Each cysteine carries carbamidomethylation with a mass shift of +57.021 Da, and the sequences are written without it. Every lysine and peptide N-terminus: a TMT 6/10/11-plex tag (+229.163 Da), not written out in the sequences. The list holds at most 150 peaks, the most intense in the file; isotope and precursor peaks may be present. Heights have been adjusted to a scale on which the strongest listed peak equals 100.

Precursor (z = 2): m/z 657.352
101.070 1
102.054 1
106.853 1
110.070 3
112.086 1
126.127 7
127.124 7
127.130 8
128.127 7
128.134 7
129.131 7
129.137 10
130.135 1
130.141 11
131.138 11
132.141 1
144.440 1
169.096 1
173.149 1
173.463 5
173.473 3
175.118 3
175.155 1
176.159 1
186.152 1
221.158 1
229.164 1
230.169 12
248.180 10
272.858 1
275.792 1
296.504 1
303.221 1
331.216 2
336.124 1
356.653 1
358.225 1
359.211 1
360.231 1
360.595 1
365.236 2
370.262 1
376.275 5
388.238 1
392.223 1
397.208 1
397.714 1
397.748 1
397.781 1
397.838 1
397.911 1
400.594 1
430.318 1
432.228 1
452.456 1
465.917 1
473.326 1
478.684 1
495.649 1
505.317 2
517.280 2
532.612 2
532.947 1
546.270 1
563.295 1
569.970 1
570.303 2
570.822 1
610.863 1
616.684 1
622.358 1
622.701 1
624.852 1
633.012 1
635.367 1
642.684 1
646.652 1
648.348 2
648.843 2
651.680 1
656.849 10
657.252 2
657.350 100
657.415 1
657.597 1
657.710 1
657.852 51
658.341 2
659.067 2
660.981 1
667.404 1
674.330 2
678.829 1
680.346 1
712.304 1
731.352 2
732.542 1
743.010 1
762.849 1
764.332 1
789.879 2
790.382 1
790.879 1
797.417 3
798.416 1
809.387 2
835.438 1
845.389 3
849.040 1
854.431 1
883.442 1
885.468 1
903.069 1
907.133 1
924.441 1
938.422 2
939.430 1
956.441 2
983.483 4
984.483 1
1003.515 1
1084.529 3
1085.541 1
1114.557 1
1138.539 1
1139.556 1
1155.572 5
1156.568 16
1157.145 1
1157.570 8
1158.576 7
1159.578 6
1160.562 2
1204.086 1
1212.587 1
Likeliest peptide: TGEYEEK, probability 98%
Chemical formula: C52[13C]8H94N10[15N]2O20
Calculated monoisotopic mass: 1312.6916 Da
Explained intensity: 49%
Bonds covered: 6 of 6
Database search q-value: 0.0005
Taxon: Chaetomium thermophilum
Precursor neutral mass: 1312.689 Da
Residues the ladder does not order: none
Annotated peaks:
657.350	precursor²⁺
230.169	cleaved tag
131.138	reporter
130.141	reporter
129.137	reporter
127.130	reporter
127.124	reporter
128.127	reporter
128.134	reporter
129.131	reporter
126.127	reporter
376.275	y1
983.483	y6
797.417	y4
517.280	b3
648.348	precursor-H2O²⁺
938.422	b6
505.317	y2
331.216	b1
809.387	b5
984.483	y6+i
798.416	y4+i
102.054	Imm-E
939.430	b6+i
680.346	b4
132.141	reporter+i
388.238	b2
303.221	a1
130.135	reporter

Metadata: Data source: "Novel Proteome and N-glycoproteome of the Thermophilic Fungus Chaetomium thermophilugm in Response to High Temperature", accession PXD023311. Organism of origin: Thermochaetoides thermophila. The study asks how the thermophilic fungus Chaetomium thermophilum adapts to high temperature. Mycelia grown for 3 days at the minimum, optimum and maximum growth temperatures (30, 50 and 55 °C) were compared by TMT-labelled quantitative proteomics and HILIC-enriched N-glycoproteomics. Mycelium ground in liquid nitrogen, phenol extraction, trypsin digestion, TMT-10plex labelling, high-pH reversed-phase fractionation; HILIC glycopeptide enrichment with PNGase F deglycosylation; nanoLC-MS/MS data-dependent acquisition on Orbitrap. Experimental condition: strain: CGMCC 3.17990; material: mycelium; medium: CCM medium; time: 3 days growth; temperature: 30, 50 and 55 °C mixed in one TMT set; fraction: 11. The proteins were cleaved with trypsin. How were the spectra acquired? On Q Exactive Plus, using HCD.